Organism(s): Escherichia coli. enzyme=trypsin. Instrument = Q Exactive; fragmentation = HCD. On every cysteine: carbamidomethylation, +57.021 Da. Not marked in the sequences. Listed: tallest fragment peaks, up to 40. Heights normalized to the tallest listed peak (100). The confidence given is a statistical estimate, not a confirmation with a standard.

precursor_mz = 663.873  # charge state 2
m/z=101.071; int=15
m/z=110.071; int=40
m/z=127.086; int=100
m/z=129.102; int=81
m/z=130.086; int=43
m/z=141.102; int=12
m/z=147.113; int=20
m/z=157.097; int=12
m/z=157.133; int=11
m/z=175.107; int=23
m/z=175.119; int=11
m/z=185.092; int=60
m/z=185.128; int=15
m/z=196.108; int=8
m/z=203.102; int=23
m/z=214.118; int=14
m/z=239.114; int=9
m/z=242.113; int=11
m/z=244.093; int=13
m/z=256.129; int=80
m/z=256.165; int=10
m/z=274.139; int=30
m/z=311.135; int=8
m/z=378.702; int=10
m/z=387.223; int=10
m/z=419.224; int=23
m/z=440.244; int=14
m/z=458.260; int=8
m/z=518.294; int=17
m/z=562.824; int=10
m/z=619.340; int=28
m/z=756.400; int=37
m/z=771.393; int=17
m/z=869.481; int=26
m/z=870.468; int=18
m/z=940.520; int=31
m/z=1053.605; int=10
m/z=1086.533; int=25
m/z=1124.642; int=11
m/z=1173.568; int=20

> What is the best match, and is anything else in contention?
TTALALHTVSGQK [0.99]

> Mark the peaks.
101.07	imm Q
110.07	imm H
129.10	y1-H2O
130.09	y1-NH3
147.11	y1
157.13	internal AL-CO
175.11	a2
185.09	b2-H2O
185.13	internal AL
203.10	b2
239.11	internal HT
256.13	b3-H2O
256.17	internal ALA
274.14	b3
378.70	y7^2
387.22	b4
419.22	y4
458.26	b5
518.29	y5
562.82	y11^2
619.34	y6
756.40	y7
869.48	y8
940.52	y9
1053.61	y10
1124.64	y11

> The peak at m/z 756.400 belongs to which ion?
m/z 756.400 is y7: the last 7 residues (HTVSGQK), charge 1+.

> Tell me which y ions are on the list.
y1, y4, y5, y6, y7, y8, y9, y10 and y11.

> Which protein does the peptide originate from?
Uroporphyrinogen-III synthase (hemD, P09126), residues 90 to 102.